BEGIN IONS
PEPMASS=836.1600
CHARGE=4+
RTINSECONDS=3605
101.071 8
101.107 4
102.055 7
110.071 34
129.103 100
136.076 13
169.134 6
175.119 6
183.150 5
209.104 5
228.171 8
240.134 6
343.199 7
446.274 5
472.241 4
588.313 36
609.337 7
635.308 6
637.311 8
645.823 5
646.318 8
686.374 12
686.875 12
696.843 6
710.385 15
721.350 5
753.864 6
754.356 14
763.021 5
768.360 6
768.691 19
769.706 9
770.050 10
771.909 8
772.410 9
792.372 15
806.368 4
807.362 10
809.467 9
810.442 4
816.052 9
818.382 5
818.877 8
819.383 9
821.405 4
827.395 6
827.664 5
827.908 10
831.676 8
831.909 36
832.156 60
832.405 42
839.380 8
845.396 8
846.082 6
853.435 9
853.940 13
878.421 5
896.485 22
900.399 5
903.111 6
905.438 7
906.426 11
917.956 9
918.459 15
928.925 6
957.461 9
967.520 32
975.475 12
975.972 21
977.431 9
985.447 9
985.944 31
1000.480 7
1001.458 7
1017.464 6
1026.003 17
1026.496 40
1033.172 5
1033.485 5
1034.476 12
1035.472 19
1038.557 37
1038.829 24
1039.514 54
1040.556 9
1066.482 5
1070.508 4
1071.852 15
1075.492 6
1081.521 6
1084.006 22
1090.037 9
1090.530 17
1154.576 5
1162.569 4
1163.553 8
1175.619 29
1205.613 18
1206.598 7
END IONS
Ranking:
- KVDEYGN(deam)VEKQTDEYGNPVHAASVTYVATR	0.60
- KVDEYGNVEKQ(deam)TDEYGNPVHAASVTYVATR	0.20
- KVDEYGNVEKQTDEYGNPVHAASVTYVATR isolated at M+1	0.10
Measured neutral mass: 3340.611 Da
Fragment ions (top candidate): 175.119 y1, 446.274 y4, 609.337 y5, 710.385 y6, 809.467 y7, 896.485 y8, 967.520 y9, 1038.557 y10, 1175.619 y11, 588.313 y11^2, 686.374 y13^2, 771.909 y15^2, 853.435 y16^2, 917.956 y17^2, 975.475 y18^2, 1026.003 y19^2, 1090.037 y20^2, 769.706 y21^3, 903.111 y25^3, 957.461 y26^3, 1000.480 y27^3, 1038.829 y28^3, 1071.852 y29^3, 228.171 b2, 343.199 b3, 472.241 b4, 635.308 b5, 807.362 b7, 906.426 b8, 1035.472 b9, 1163.553 b10, 646.318 b11^2, 696.843 b12^2, 754.356 b13^2, 818.877 b14^2, 900.399 b15^2, 928.925 b16^2, 985.944 b17^2, 1034.476 b18^2, 1084.006 b19^2, 768.691 b20^3, 792.372 b21^3, 816.052 b22^3, 1081.521 y20-17^2, 1017.464 b9-18, 637.311 b11-18^2, 977.431 b17-17^2, 1075.492 b19-17^2, 101.107 a1, 831.909 precursor-17^4, 209.104 internal-HA, 101.071 Q immonium, 102.055 E immonium, 110.071 H immonium, 136.076 Y immonium, 686.875 y13^2 13C, 772.410 y15^2 13C, 819.383 b14^2 13C, 832.156 precursor-17^4 13C, 832.405 precursor-17^4 13C2, 853.940 y16^2 13C, 918.459 y17^2 13C, 975.972 y18^2 13C, 1026.496 y19^2 13C, 1090.530 y20^2 13C

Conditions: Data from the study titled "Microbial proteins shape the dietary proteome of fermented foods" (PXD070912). Experimental condition: material: tempeh; extract: SDS lysate, S-Trap tryptic peptides. The proteins had been digested by trypsin. Peptides were fragmented with HCD and the spectra were recorded on Orbitrap Exploris 480.